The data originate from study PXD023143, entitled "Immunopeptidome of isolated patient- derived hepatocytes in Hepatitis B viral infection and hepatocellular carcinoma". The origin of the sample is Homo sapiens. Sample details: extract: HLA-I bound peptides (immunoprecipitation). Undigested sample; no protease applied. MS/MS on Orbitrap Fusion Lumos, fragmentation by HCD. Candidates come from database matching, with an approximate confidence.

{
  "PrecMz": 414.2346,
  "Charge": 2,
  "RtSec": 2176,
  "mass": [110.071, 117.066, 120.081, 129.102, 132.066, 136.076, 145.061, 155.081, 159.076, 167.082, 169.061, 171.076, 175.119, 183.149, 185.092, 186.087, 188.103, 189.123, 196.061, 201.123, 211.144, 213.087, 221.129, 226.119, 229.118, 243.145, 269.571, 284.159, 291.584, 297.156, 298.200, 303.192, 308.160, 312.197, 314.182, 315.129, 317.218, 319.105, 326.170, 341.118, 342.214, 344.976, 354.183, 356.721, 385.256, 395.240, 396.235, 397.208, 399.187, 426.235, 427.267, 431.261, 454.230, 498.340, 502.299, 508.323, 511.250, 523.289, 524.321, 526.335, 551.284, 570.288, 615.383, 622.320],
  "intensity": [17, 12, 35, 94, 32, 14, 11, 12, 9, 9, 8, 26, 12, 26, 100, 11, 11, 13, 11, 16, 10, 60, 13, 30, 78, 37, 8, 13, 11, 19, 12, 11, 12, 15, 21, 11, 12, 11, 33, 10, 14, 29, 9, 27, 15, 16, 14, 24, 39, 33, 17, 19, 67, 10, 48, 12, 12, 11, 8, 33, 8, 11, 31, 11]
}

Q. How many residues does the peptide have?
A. 8 residues in total.

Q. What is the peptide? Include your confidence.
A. DPLANKVA
Chance of being right: 0.99
Other possibilities: none close

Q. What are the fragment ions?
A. 185.092: a2, 189.123: y2, 213.087: b2, 308.160: b3-H2O, 314.182: int ANK, 317.218: y3, 326.170: b3, 342.214: int NKV, 356.721: y7^2+, 397.208: b4, 427.267: int LANK, 431.261: y4, 502.299: y5, 511.250: b5, 524.321: int PLANK, 615.383: y6, 622.320: b6-NH3

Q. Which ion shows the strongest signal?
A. The ion observed at m/z 185.092 is a2. It represents the first 2 residues (DP), charge 1+, minus CO.

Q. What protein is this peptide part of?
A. Dehydrogenase/reductase SDR family member 4 (DHRS4, Q9BTZ2), residues 28 to 35.

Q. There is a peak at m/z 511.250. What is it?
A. That's b5 at m/z 511.250, in other words the first 5 residues (DPLAN), charge 1+.